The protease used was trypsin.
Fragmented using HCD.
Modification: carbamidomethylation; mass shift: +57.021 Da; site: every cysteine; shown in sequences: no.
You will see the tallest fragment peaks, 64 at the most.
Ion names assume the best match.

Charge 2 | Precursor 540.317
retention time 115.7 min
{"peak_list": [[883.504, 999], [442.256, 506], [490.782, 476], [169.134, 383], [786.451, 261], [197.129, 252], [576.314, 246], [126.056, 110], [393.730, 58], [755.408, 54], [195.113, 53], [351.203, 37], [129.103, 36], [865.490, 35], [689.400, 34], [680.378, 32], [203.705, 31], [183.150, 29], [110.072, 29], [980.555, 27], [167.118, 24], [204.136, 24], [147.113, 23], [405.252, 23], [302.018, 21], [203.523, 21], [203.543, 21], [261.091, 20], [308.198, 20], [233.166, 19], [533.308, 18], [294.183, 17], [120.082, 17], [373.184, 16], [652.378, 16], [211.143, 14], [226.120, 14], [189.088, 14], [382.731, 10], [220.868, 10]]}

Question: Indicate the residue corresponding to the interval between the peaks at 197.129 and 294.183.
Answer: A difference of 97.054 is observed; it matches proline (P), residue mass 97.053.

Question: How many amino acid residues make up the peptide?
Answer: It has 10 residues.

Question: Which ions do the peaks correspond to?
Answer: 120.082 imm. F | 129.103 y1-H2O | 147.113 y1 | 167.118 int PP-CO | 169.134 a2 | 183.150 int PL-CO | 195.113 int PP | 197.129 b2 | 204.136 y2 | 211.143 int PL | 226.120 int PQ | 294.183 b3 | 308.198 int PPL | 351.203 y3 | 393.730 y7 2+ | 405.252 int PPPL | 442.256 y8 2+ | 490.782 y9 2+ | 533.308 int PPLPQ | 576.314 y5 | 680.378 int PPLPQF | 689.400 y6 | 786.451 y7 | 883.504 y8 | 980.555 y9

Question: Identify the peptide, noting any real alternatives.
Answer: VPPPLPQFGK - near certain